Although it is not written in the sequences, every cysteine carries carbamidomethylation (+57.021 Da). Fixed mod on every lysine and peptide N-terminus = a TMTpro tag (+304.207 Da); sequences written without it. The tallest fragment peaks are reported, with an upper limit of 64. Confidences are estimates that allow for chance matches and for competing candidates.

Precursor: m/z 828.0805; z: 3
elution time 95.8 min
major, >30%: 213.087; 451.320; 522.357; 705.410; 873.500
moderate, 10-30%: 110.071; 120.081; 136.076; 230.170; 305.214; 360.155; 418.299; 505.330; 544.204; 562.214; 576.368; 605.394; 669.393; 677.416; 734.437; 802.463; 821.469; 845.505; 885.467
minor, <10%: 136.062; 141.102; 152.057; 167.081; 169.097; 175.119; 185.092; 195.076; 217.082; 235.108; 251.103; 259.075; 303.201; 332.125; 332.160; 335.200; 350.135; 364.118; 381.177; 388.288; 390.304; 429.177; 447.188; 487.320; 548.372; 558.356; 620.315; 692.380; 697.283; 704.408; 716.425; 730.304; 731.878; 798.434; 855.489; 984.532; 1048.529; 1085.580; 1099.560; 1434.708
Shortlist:
#1 LSAEPAPDFSDYSEM[+15.9949]AK, 99%
Chemical formula: C97[13C]14H170N20[15N]4O37S; Calculated mass: 2481.2231 Da; Error: -1.4 ppm; Backbone bonds with an ion: 13 of 16; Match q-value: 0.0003; Protein: Reticulon-4 (RTN4, Q9NQC3); Protein positions: 707-723; Neutral mass: 2481.220 Da; Residues whose order the peaks leave open: P7-D8, F9-D11
Annotation:
* 120.081 = imm F
* 136.076 = imm Y
* 141.102 = int. PA-CO
* 169.097 = int. PA
* 185.092 = int. PD-CO
* 213.087 = int. PD
* 217.082 = int. SE
* 235.108 = int. FS
* 251.103 = int. YS
* 303.201 = y3-CH4SO++
* 305.214 = tag ion
* 332.125 = int. DFS-H2O
* 335.200 = y3++
* 350.135 = int. DFS
* 360.155 = int. PDF
* 364.118 = int. SEM[+15.9949]
* 381.177 = int. PAPD
* 390.304 = a1
* 418.299 = b1
* 447.188 = int. PDFS
* 451.320 = y1
* 487.320 = b2-H2O
* 505.330 = b2
* 522.357 = y2
* 548.372 = a3
* 558.356 = b3-H2O
* 562.214 = int. PDFSD
* 576.368 = b3
* 605.394 = y3-CH4SO
* 669.393 = y3
* 677.416 = a4
* 705.410 = b4
* 734.437 = y4-CH4SO
* 798.434 = y4
* 802.463 = b5
* 821.469 = y5-CH4SO
* 845.505 = a6
* 855.489 = b6-H2O
* 873.500 = b6
* 885.467 = y5
* 984.532 = y6-CH4SO
* 1048.529 = y6
* 1085.580 = b8
* 1099.560 = y7-CH4SO
* 1434.708 = b11

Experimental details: Derived from Homo sapiens. Digested with trypsin. The measurements used Orbitrap Exploris 480 as the mass spectrometer and HCD for fragmentation.